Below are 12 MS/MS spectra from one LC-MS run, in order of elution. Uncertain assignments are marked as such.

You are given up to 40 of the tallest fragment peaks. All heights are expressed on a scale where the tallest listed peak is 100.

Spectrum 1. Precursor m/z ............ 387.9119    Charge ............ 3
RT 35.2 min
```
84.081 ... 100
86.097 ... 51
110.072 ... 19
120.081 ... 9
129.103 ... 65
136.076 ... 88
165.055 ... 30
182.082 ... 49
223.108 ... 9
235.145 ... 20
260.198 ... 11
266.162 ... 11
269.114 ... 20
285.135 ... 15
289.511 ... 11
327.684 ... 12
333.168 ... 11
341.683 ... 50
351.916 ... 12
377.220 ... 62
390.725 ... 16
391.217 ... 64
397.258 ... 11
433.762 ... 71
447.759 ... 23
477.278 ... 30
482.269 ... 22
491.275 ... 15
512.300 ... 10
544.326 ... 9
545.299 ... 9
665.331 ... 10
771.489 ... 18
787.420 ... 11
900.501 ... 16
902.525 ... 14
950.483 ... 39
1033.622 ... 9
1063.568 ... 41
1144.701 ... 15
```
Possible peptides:
* KYVKVFHKL (secure, 99%)
Marked peaks: 84.081 immonium K-NH3, 86.097 immonium L/I, 110.072 immonium H, 120.081 immonium F, 136.076 immonium Y, 260.198 y2, 397.258 y3, 512.300 KVFH internal, 544.326 y4, 771.489 y6, 902.525 b7, 1033.622 y8

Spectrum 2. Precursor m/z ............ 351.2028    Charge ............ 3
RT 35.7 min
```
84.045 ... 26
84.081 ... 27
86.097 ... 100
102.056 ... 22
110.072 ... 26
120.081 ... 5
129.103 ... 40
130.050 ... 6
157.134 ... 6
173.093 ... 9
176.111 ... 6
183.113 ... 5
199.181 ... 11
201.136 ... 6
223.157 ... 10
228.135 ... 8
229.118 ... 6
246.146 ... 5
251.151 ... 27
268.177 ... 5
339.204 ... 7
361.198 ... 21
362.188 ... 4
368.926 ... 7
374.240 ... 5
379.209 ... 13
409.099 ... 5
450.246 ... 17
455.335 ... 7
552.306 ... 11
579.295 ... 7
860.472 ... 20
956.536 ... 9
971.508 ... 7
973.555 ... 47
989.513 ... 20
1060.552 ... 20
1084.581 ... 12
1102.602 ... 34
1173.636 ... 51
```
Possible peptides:
* HLQAEVKQV (secure, 99%)
Marked peaks: 84.045 immonium E-H2O, 84.081 immonium K-NH3, 86.097 immonium L/I, 102.056 immonium E, 110.072 immonium H, 223.157 a2, 228.135 y2-H2O, 229.118 y2-NH3, 246.146 y2, 251.151 b2, 361.198 b3-H2O, 374.240 y3, 379.209 b3, 450.246 b4, 579.295 b5

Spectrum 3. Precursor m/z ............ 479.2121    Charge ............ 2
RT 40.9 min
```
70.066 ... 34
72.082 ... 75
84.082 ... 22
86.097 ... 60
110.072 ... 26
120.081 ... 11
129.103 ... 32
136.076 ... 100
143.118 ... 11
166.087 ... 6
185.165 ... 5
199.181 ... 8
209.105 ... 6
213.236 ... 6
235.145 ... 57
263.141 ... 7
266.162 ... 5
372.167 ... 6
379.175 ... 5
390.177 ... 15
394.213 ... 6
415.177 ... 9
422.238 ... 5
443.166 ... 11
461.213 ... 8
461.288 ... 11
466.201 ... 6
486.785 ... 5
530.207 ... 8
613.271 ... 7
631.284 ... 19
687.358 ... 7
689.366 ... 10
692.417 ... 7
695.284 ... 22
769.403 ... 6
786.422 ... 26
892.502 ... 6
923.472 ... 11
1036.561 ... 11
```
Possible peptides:
* VYSM(ox)AHSF (probable, 95%)
Marked peaks: 72.082 immonium V, 110.072 immonium H, 120.081 immonium F, 136.076 immonium Y, 166.087 y1, 209.105 AH internal, 235.145 a2, 263.141 b2, 372.167 y3-H2O, 390.177 y3, 461.213 y4, 631.284 y6-CH4SO, 695.284 y6

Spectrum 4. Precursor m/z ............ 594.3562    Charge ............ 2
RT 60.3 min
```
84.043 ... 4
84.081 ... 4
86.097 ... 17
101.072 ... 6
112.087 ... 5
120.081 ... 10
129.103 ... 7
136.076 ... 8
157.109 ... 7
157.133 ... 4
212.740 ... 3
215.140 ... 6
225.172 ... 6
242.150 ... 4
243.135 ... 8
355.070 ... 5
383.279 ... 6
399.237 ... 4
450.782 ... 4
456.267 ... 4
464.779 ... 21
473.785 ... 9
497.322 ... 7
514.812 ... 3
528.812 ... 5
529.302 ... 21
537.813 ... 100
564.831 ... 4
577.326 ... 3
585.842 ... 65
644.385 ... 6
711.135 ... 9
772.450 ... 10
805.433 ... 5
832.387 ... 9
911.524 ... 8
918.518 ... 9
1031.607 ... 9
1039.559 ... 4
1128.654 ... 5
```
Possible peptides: not identified

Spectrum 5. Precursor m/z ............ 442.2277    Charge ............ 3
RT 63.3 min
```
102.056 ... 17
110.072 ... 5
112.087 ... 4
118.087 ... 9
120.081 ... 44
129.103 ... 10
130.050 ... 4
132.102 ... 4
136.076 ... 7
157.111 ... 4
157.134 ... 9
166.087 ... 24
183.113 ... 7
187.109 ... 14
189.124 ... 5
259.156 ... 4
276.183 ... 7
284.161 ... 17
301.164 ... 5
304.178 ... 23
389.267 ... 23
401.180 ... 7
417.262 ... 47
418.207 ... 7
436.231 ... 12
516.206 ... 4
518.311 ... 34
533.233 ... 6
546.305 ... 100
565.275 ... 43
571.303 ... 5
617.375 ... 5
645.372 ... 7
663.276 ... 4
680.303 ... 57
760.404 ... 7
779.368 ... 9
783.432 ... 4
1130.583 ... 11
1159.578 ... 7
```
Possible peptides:
* RFLEVDERNF (secure, 99%)
Marked peaks: 102.056 immonium E, 112.087 immonium R-NH3, 120.081 immonium F, 166.087 y1, 276.183 a2, 304.178 b2, 389.267 a3, 401.180 DER internal, 417.262 b3, 436.231 y3, 518.311 a4, 546.305 b4, 565.275 y4, 617.375 a5, 645.372 b5, 663.276 y5-NH3, 680.303 y5, 760.404 b6, 779.368 y6

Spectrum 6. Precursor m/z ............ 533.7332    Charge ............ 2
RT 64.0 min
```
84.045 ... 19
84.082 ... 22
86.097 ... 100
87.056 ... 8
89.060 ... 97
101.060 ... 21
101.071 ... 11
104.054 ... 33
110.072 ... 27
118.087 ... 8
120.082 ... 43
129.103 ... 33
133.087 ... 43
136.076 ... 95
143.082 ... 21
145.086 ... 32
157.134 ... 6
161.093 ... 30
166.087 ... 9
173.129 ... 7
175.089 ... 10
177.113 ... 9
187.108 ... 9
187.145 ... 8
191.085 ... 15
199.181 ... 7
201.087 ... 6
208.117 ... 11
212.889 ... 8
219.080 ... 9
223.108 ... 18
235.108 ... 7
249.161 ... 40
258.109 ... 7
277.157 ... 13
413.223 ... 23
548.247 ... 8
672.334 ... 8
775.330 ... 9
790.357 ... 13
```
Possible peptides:
* SMAEVDAAMAA (probable, 90%)
Marked peaks: 84.045 immonium E-H2O, 104.054 immonium M, 143.082 y2-H2O, 161.093 y2, 191.085 a2, 219.080 b2, 775.330 b8

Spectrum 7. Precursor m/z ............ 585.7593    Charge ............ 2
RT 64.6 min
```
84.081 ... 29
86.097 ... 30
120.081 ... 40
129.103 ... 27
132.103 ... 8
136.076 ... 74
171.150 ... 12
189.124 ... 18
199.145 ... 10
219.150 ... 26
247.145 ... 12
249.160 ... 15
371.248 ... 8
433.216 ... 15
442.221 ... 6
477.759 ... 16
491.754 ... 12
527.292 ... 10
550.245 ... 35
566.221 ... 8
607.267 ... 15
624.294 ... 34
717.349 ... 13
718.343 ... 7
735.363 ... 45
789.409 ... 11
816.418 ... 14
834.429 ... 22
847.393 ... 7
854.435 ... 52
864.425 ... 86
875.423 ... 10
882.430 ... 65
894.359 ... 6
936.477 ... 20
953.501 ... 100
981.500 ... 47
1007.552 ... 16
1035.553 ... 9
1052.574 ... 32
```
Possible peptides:
* IYPDESHYF (uncertain, 60%)
* FVEGM(ox)ESGEGL (outside chance, 5%)
Marked peaks (first sequence): 86.097 immonium L/I, 120.081 immonium F, 136.076 immonium Y, 249.160 a2, 894.359 y7

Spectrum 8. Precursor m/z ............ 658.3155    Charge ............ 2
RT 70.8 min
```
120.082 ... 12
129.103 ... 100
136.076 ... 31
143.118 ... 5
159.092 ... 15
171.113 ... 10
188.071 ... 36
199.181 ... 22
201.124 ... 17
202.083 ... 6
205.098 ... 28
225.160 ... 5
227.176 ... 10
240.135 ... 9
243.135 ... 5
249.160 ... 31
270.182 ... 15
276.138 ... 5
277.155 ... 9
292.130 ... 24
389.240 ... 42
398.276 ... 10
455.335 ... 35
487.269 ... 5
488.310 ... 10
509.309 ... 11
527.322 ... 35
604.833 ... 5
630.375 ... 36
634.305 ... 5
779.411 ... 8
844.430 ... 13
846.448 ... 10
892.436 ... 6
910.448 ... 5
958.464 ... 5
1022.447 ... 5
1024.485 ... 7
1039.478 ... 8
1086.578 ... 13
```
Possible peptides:
* LYM(ox)KGGLMNSW (secure, 98%)
Marked peaks: 136.076 immonium Y, 159.092 immonium W, 205.098 y1, 249.160 a2, 277.155 b2, 292.130 y2, 779.411 b7, 892.436 y8, 910.448 b8, 1022.447 y9-NH3, 1024.485 b9, 1039.478 y9

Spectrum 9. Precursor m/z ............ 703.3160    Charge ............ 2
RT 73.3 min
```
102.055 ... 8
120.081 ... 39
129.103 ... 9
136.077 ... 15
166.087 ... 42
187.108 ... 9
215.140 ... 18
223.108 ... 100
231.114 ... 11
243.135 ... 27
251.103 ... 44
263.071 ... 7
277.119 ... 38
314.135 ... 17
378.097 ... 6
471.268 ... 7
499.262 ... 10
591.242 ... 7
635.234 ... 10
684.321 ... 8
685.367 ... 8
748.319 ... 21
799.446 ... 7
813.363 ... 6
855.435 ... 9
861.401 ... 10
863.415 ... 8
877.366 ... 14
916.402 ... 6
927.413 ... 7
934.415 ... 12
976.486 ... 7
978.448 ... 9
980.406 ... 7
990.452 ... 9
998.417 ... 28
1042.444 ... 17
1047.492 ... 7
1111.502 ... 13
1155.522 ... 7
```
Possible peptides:
* SYIDM(ox)DKELEF (secure, 99%)
Marked peaks: 102.055 immonium E, 120.081 immonium F, 136.077 immonium Y, 166.087 y1, 215.140 EL-CO internal, 223.108 a2, 243.135 EL internal, 251.103 b2, 263.071 DM(ox) internal, 277.119 y2-H2O, 378.097 DM(ox)D internal, 863.415 y7-CH4SO, 927.413 y7, 934.415 b8-CH4SO, 978.448 y8-CH4SO, 980.406 b8-H2O, 998.417 b8, 1042.444 y8, 1111.502 b9, 1155.522 y9

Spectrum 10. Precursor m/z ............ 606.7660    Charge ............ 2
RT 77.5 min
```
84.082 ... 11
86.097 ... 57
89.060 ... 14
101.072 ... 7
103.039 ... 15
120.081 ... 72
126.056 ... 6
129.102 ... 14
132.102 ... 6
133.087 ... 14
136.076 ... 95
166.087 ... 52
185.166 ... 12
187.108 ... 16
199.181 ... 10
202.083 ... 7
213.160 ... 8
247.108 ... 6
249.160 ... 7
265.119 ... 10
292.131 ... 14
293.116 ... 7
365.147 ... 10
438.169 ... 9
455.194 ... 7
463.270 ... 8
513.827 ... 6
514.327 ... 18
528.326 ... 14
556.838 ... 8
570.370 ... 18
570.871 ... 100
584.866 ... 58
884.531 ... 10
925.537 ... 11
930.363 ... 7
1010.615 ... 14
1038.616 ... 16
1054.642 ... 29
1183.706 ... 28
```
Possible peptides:
* EYYQSNYVF (probable, 90%)
Marked peaks: 101.072 immonium Q, 120.081 immonium F, 136.076 immonium Y, 166.087 y1, 265.119 a2, 293.116 b2, 365.147 SNY internal, 438.169 b3-H2O, 455.194 YYQ internal, 930.363 b7-H2O

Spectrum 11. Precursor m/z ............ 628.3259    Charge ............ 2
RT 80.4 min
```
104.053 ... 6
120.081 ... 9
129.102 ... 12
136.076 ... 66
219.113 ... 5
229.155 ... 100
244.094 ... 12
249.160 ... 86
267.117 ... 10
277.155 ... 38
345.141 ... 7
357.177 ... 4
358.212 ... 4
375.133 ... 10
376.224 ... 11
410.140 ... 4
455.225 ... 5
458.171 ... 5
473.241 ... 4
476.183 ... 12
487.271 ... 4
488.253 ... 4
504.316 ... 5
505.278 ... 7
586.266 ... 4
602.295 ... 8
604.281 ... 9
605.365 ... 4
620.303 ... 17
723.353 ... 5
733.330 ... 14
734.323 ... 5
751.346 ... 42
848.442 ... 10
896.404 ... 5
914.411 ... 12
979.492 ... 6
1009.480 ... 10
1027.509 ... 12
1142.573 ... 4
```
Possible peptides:
* IYMDQTKFPI (secure, 99%)
Marked peaks: 104.053 immonium M, 120.081 immonium F, 136.076 immonium Y, 229.155 y2, 244.094 DQ internal, 249.160 a2, 277.155 b2, 345.141 DQT internal, 358.212 y6-H2O++, 375.133 MDQ internal, 376.224 y3, 410.140 YMD internal, 476.183 MDQT internal, 504.316 y4, 505.278 QTKF internal, 605.365 y5, 734.323 b6-H2O, 848.442 y7, 979.492 y8, 1009.480 b8-H2O, 1027.509 b8, 1142.573 y9

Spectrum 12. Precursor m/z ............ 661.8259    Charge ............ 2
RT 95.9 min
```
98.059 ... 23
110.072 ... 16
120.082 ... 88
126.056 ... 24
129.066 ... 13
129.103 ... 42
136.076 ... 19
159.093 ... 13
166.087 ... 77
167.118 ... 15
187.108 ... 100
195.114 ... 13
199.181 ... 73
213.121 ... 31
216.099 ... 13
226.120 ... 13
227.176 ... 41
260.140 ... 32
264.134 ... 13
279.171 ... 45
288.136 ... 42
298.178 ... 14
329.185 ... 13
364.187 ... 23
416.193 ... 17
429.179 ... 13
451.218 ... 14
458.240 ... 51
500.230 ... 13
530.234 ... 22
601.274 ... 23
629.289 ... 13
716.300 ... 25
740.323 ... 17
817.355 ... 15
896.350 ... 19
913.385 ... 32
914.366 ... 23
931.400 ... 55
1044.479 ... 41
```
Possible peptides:
* TWQNADTNLLF (secure, 99%)
Marked peaks: 120.082 immonium F, 159.093 immonium W, 166.087 y1, 199.181 LL-CO internal, 216.099 TN internal, 227.176 LL internal, 260.140 a2, 279.171 y2, 288.136 b2, 329.185 TNL internal, 416.193 b3, 500.230 WQNA internal, 530.234 b4, 601.274 b5, 716.300 b6, 817.355 b7, 913.385 b8-H2O, 914.366 b8-NH3, 931.400 b8, 1044.479 b9

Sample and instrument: Biological source: Homo sapiens. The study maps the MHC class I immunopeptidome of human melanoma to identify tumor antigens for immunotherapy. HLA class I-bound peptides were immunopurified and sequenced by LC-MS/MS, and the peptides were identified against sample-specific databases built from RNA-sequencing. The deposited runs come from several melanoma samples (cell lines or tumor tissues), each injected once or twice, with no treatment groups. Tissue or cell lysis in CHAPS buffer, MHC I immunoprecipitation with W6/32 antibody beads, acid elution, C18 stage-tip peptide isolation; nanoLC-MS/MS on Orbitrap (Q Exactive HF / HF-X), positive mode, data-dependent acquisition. The sample: extract: MHC class I immunoprecipitated peptides. There was no protease digestion in this experiment.